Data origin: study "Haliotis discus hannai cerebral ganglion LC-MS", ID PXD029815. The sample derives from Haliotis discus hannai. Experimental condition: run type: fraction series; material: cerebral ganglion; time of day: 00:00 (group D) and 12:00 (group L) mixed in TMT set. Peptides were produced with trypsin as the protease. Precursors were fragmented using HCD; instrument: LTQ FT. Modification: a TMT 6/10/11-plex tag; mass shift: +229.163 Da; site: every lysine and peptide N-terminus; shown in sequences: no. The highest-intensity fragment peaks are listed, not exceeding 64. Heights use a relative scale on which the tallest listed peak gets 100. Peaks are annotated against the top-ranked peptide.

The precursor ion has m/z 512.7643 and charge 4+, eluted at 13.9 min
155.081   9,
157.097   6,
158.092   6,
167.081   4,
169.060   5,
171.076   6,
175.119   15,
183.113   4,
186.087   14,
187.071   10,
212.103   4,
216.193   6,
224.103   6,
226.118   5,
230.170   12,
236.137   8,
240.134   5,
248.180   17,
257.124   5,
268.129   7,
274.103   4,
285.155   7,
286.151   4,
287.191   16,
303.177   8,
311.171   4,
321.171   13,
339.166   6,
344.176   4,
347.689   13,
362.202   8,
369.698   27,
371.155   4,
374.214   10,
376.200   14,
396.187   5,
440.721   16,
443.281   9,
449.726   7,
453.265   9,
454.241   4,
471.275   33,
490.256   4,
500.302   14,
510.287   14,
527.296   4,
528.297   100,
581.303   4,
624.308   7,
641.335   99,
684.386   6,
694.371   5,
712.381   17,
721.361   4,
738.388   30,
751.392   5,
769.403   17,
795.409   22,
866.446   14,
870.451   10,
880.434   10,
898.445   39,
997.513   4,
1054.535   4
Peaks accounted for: none made
Likeliest peptide: no reliable match